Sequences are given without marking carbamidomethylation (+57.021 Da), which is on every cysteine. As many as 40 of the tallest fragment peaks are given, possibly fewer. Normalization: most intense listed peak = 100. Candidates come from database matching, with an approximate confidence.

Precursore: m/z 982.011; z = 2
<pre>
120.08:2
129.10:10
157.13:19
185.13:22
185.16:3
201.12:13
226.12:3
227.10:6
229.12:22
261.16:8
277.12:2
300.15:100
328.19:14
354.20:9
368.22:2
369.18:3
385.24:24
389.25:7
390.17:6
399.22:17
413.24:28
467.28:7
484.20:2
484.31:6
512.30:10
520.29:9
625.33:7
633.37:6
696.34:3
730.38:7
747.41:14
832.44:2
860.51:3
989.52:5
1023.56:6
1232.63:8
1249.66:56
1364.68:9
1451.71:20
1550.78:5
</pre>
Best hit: ALDLVSDPEYINLMKNK, 99%
Modifications: none
Molecular formula: C87H143N21O28S
Explained intensity: 89%
From protein: Ubiquitin carboxyl-terminal hydrolase MINDY-3 (MINDY3, Q9H8M7)
Neutral mass: 1962.007 Da
Fragment ions:
<pre>
120.08:2 unknown
129.10:10 y1-H2O
157.13:19 a2
185.13:22 b2
185.16:3 unknown
201.12:13 int(LD-CO)
226.12:3 unknown
227.10:6 int(PE)
229.12:22 int(LD)
261.16:8 y2
277.12:2 unknown
300.15:100 b3
328.19:14 int(DLV)
354.20:9 unknown
368.22:2 unknown
369.18:3 unknown
385.24:24 a4
389.25:7 y3
390.17:6 int(PEY)
399.22:17 unknown
413.24:28 b4
467.28:7 unknown
484.20:2 unknown
484.31:6 a5
512.30:10 b5
520.29:9 y4
625.33:7 y10++
633.37:6 y5
696.34:3 b7-H2O
730.38:7 y6-NH3
747.41:14 y6
832.44:2 y14++
860.51:3 y7
989.52:5 unknown
1023.56:6 y8
1232.63:8 y10-NH3
1249.66:56 y10
1364.68:9 y11
1451.71:20 y12
1550.78:5 y13
</pre>

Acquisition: The analysed material came from Homo sapiens. The protease here was trypsin. Fragmentation | HCD.